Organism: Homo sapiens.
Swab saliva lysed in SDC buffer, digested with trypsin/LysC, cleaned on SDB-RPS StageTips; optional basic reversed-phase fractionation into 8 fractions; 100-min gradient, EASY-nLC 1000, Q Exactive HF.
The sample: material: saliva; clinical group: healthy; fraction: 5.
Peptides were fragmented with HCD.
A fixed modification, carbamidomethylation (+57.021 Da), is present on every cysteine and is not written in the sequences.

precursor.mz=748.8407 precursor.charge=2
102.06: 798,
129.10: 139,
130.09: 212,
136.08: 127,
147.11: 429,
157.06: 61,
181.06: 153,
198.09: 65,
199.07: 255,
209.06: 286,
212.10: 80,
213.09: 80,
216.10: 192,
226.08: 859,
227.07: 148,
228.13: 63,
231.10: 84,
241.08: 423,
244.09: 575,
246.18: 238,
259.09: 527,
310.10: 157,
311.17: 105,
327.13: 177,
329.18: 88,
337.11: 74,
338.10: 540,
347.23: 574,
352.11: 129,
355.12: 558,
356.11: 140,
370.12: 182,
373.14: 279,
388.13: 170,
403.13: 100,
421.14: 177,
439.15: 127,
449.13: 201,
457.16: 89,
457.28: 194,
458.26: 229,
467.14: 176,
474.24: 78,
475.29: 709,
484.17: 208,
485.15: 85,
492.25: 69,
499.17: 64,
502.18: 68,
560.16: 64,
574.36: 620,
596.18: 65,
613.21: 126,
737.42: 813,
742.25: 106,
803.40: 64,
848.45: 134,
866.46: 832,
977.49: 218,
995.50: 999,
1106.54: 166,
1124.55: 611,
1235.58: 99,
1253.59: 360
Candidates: {"ENEEQ[Deamidated]EYVQTVK": 0.99}
Mass error: -0.7 ppm
Share of listed intensity explained: 81%
Backbone bonds with an ion: 10 of 11
Protein: Annexin A1 (ANXA1, P04083)
Position in protein: 15-26
Species: Homo sapiens
Stretches of unproven order: E1-N2
Marked peaks: 147.11 is y1, 246.18 is y2, 347.23 is y3, 475.29 is y4, 574.36 is y5, 737.42 is y6, 866.46 is y7, 995.50 is y8, 1124.55 is y9, 1253.59 is y10, 244.09 is b2, 373.14 is b3, 502.18 is b4, 129.10 is y1-H2O, 130.09 is y1-NH3, 457.28 is y4-H2O, 458.26 is y4-NH3, 848.45 is y7-H2O, 977.49 is y8-H2O, 1106.54 is y9-H2O, 1235.58 is y10-H2O, 226.08 is b2-H2O, 227.07 is b2-NH3, 355.12 is b3-H2O, 356.11 is b3-NH3, 484.17 is b4-H2O, 485.15 is b4-NH3, 613.21 is b5-H2O, 742.25 is b6-H2O, 102.06 is a1, 216.10 is a2, 228.13 is internal VQ, 231.10 is internal EE-CO, 241.08 is internal EE-H2O, 259.09 is internal EE, 311.17 is internal VQT-H2O, 329.18 is internal VQT, 370.12 is internal EEQ[Deamidated]-H2O, 388.13 is internal EEQ[Deamidated], 492.25 is internal YVQT, 136.08 is imm. Y